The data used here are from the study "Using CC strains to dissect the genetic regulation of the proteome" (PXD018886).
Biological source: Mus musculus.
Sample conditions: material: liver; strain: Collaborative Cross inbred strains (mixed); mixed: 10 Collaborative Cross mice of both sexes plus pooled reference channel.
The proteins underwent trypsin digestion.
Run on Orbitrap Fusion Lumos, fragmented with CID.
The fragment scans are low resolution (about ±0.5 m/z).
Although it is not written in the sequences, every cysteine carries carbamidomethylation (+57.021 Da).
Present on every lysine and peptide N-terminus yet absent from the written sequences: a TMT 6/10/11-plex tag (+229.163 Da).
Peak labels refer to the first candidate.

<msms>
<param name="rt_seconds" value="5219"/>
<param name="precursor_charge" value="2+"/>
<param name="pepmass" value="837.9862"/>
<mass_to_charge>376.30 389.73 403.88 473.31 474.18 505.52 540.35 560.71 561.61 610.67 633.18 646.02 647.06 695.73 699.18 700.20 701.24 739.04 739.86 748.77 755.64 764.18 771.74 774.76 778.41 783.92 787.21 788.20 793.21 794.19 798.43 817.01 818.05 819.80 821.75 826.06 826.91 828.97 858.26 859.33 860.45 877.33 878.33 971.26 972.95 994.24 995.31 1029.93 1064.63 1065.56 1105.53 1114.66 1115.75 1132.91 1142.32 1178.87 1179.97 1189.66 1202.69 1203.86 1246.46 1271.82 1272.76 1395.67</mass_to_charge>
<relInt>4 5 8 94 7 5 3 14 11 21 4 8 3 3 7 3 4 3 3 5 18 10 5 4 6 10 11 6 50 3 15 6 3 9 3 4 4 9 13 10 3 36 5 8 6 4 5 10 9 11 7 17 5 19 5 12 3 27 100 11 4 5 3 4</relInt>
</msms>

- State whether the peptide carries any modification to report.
  No modification to report.

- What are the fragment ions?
  376.30  y(1)
473.31  y(2)
474.18  y(2) isotope
633.18  b(3)
701.24  y(4)
764.18  b(4)
798.43  y(5)
828.97  parent-18^2+
877.33  b(5)
878.33  b(5) isotope
1202.69  b(8)
1203.86  b(8) isotope

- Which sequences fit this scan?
  QFQMIPLDPK 0.99

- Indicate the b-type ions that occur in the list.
  b3, b4, b5 and b8.